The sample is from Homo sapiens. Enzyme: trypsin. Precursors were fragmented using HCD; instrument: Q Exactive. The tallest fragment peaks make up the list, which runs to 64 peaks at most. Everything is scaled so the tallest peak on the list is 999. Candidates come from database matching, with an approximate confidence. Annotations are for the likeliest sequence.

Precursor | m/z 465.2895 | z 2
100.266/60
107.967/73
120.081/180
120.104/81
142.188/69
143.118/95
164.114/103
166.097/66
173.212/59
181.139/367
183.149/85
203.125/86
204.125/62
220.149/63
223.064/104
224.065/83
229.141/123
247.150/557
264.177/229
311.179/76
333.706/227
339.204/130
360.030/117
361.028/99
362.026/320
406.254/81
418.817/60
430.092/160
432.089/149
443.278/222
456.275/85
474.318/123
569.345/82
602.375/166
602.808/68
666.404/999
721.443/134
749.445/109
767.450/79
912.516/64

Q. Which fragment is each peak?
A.
mz,ion
181.139,y1 +R(+6)
569.345,y4 +LQF
666.404,y5 +P
333.706,y5 2+
264.177,b2 +TR(+6)
474.318,b4 +PL
602.375,b5 +Q
749.445,b6 +F
164.114,y1-NH3
311.179,y2-NH3
406.254,y6-NH3 2+
247.150,b2-NH3
721.443,a6
339.204,internal PLQ
120.081,imm F

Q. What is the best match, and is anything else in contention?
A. TR(+6)PLQFR(+6) - 99%

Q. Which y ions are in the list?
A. y1, y4 and y5.

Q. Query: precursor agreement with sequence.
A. The deviation from the calculated m/z of 465.2895 is -0.1 ppm.